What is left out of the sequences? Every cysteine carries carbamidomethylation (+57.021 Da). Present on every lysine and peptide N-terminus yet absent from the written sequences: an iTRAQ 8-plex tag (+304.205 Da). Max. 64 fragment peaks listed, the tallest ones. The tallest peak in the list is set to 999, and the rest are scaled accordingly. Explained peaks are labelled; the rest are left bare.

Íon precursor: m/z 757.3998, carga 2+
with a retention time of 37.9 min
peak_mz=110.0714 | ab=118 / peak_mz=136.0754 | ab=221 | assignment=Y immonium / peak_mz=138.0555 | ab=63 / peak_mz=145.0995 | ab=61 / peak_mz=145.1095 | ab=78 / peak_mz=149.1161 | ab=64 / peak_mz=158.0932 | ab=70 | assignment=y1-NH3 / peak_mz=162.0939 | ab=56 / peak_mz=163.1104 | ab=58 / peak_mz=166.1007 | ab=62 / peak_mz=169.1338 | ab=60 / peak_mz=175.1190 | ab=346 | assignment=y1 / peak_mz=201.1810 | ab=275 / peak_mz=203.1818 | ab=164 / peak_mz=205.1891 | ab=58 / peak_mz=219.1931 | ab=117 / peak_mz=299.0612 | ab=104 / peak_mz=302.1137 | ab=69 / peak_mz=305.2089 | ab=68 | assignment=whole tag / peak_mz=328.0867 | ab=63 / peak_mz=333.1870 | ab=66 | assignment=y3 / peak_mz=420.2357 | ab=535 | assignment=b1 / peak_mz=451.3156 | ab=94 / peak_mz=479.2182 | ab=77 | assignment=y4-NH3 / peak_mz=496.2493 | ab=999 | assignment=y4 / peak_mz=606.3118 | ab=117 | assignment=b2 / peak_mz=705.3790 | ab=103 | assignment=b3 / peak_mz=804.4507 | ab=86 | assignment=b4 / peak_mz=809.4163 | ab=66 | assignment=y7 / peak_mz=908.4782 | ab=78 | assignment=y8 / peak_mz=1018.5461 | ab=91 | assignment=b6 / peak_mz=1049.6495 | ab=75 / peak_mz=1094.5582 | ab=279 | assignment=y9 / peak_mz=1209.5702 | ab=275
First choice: DWVVVDYGTR
Match probability: 0.99
Mods: only the fixed ones; Chemical formula: C62[13C]7H104N17[15N]O20; Theoretical neutral mass: 1512.7879 Da; Matched intensity: 63%; Bonds covered: 7 of 9; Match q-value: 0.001; Neutral mass: 1512.785 Da

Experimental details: The proteins had been digested by trypsin. Mass spectrometer used: Q Exactive.